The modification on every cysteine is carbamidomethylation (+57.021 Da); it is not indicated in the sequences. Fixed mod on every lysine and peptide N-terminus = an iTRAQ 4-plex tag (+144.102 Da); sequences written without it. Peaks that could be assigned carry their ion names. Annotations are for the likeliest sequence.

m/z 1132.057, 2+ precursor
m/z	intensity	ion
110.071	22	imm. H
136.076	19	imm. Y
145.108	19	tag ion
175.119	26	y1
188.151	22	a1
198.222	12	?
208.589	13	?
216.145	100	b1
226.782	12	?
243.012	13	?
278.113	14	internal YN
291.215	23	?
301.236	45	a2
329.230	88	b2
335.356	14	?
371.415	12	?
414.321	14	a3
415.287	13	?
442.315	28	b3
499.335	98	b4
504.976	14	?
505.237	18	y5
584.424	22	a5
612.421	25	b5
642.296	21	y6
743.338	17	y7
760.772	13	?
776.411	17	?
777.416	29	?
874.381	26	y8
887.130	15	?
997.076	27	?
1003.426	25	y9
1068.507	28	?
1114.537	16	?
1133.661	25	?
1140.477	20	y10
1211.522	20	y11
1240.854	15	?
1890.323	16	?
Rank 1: AIIGLYNYAHEMTHGASDR - high
Formula: C96[13C]3H151N28[15N]O30S
Theoretical neutral mass: 2262.0973 Da
Backbone bonds with an ion: 13 of 18
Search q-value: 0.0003

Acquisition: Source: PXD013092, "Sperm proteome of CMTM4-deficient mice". Sample: Mus musculus. Sample details: material: sperm; itraq mix: Cmtm4 knockout and wild type. The proteins were cleaved with trypsin. Instrument = Q Exactive.